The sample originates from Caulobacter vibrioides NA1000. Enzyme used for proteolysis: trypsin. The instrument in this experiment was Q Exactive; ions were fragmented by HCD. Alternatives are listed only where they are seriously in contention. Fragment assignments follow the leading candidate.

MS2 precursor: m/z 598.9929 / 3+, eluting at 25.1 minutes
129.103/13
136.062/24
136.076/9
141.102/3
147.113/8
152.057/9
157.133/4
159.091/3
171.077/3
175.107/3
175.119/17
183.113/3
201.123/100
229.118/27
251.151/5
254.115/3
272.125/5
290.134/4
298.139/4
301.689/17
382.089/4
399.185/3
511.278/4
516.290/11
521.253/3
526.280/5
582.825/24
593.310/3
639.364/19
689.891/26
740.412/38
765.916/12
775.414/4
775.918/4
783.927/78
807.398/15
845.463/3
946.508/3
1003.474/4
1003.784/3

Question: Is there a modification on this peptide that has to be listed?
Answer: No, none.

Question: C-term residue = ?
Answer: That is arginine (R).

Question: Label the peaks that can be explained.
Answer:
- 175.119: y1
- 516.290: y4
- 526.280: y9(2+)
- 582.825: y10(2+)
- 639.364: y11(2+)
- 689.891: y12(2+)
- 740.412: y13(2+)
- 783.927: y14(2+)
- 229.118: b2
- 775.414: y14-NH3(2+)
- 298.139: b3-H2O
- 399.185: b4-H2O
- 201.123: a2
- 593.310: prec-NH3(3+)
- 272.125: int. STT-H2O
- 290.134: int. STT
- 775.918: y14-NH3(2+)+i

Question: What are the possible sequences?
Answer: DLSTTILNAGRHPPFR (99%)

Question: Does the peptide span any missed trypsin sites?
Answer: missed=1; after R11.

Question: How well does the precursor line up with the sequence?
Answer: The theoretical value, m/z 598.9918, yields a relative error of +1.8 ppm.